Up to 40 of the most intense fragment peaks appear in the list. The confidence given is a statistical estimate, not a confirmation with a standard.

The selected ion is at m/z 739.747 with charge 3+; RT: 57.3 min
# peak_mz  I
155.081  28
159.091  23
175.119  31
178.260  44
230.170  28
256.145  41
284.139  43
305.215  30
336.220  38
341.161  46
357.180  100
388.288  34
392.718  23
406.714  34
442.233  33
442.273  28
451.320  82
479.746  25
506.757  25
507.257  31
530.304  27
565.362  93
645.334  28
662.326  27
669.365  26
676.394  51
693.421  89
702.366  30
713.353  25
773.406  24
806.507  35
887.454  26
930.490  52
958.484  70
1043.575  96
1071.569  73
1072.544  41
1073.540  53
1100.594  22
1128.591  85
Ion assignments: 451.320 y1 | 565.362 y2 | 693.421 y3 | 806.507 y4 | 702.366 b6 | 773.406 b7 | 887.454 b8 | 958.484 b9 | 479.746 b9²⁺ | 1071.569 b10 | 1128.591 b11 | 676.394 y3-NH3 | 930.490 a9 | 1043.575 a10 | 1100.594 a11 | 155.081 GP internal | 256.145 PW-CO internal | 284.139 PW internal | 341.161 GPW internal | 159.091 imm(W) | 305.215 cleaved tag
Candidate: RQFAAQANAIGPWIQNK(tmtpro) - 99%
Chemical formula: C94[13C]7H158N28[15N]2O26
Bonds covered: 10 of 16
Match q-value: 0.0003
Species: Mus musculus
Measured neutral mass: 2216.219 Da
Order taken from the database: R1-Q6, P12-W13

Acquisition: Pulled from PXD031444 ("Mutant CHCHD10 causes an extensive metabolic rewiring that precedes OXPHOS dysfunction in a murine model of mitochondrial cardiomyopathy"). Biological source: Mus musculus. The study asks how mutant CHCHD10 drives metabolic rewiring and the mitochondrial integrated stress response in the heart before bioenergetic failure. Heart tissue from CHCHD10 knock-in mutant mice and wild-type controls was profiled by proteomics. Sample details: material: heart. Cleaved with trypsin. Spectra from Orbitrap Fusion Lumos, fragmentation method HCD.